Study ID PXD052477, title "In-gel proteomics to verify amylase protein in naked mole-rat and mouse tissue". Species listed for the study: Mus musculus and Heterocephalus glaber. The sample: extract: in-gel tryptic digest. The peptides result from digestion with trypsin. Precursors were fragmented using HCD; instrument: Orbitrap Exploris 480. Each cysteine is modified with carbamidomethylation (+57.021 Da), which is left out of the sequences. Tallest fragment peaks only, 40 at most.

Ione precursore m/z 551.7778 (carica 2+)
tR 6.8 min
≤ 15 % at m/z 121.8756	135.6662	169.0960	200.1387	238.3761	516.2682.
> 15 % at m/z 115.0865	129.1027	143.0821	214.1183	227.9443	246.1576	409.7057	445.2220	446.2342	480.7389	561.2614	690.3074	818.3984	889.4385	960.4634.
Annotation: 246.1576: y2; 446.2342: y4; 561.2614: y5; 690.3074: y6; 818.3984: y7; 409.7057: y7 2+; 889.4385: y8; 445.2220: y8 2+; 960.4634: y9; 480.7389: y9 2+; 516.2682: y10 2+; 143.0821: b2; 214.1183: b3; 115.0865: a2; 200.1387: int. AK
Shortlist:
1. AAAAKEDAEAR (99%)
Theoretical neutral mass: 1101.5415 Da | Precursor error: -0.4 ppm | Intensity explained: 74% | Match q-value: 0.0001 | Protein: Hepatoma-derived growth factor isoform X1 (Hdgf, A0AAX6S8T0) | Protein's organism: Heterocephalus glaber | Neutral mass: 1101.541 Da